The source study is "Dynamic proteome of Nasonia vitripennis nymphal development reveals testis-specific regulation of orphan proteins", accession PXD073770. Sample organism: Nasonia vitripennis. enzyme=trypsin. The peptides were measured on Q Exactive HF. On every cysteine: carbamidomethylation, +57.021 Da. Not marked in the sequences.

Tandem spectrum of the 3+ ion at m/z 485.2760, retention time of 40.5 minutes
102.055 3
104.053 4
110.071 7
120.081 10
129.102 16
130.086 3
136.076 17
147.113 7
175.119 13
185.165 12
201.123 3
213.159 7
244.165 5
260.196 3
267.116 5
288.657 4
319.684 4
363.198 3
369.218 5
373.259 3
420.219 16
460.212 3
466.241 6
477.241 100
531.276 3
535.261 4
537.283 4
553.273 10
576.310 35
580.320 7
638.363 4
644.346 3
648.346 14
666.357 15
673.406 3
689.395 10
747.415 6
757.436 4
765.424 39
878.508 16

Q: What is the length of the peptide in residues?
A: Length: 14 residues.

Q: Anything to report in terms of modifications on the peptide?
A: Modifications to report: none.

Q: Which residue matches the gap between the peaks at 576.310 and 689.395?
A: The step is 113.085; leucine or isoleucine (L/I) has residue mass 113.084 and matches it.

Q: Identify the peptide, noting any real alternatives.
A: SQIHSIVLVGGSTR, confident

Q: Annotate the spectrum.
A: 175.119 (y1+ +R), 363.198 (y3+ +ST), 420.219 (y4+ +G), 477.241 (y5+ +G), 576.310 (y6+ +V), 288.657 (y6++), 689.395 (y7+ +L), 466.241 (b4+), 553.273 (b5+ +S), 666.357 (b6+ +I), 765.424 (b7+ +V), 878.508 (b8+ +L), 460.212 (y5-NH3+), 535.261 (b5-H2O+), 648.346 (b6-H2O+), 747.415 (b7-H2O+), 638.363 (a6+), 185.165 (int. IV-CO), 201.123 (int. SI), 213.159 (int. IV), 110.071 (imm(H))

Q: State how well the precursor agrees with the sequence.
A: Error in ppm: +0.9 (calculated m/z 485.2756).

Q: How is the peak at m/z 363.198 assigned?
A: m/z 363.198 is assigned as y3+, that is, the last 3 residues (STR), charge 1+.

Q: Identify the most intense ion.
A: m/z 477.241 is assigned as y5+, that is, the last 5 residues (GGSTR), charge 1+.

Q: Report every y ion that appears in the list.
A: y1, y3, y4, y5, y6 and y7.